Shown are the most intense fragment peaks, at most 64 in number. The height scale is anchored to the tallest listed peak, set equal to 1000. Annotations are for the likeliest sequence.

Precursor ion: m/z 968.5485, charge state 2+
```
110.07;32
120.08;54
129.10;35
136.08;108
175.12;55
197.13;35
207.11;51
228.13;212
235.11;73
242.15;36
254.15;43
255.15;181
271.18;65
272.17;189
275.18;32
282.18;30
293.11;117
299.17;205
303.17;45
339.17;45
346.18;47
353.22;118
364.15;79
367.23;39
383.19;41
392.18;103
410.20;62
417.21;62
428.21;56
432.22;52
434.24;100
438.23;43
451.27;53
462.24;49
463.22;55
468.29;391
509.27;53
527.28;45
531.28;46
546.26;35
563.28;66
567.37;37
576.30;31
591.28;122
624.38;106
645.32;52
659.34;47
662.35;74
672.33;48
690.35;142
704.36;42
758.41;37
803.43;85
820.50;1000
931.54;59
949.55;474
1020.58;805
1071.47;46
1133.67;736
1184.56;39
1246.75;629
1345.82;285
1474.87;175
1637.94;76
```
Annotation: 136.08 -> Imm-Y, 175.12 -> y1, 197.13 -> PV internal, 207.11 -> AY-CO internal, 228.13 -> b3, 235.11 -> AY internal, 242.15 -> GLA internal, 254.15 -> PVG internal, 255.15 -> y2-NH3, 271.18 -> a4, 272.17 -> y2, 293.11 -> YE internal, 299.17 -> b4, 353.22 -> PVGV internal, 364.15 -> AYE internal, 383.19 -> EPVG internal, 392.18 -> YEV internal, 434.24 -> a5, 451.27 -> y4-NH3, 462.24 -> b5, 463.22 -> AYEV internal, 468.29 -> y4, 563.28 -> a6, 567.37 -> y5, 591.28 -> b6, 624.38 -> y6, 662.35 -> a7, 672.33 -> b7-H2O, 690.35 -> b7, 803.43 -> b8, 820.50 -> y8, 931.54 -> y9-H2O, 949.55 -> y9, 1020.58 -> y10, 1133.67 -> y11, 1246.75 -> y12, 1345.82 -> y13, 1474.87 -> y14, 1637.94 -> y15
Possible peptides: {"GGLAYEVILAEPVGVPVPR": "firm"}
Precursor error: -0.3 ppm | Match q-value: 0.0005

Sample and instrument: The study covers Spodoptera frugiperda and Trichoplusia ni. Experimental condition: strain: Sf21; material: cells; extract: tryptic peptides, high pH reversed-phase prefractionated; method: MaxQuant Andromeda peak list, HCD FTMS. The peptides come from proteins digested with trypsin. Fragment peaks have been charge-reduced to 1+ wherever their charge could be determined.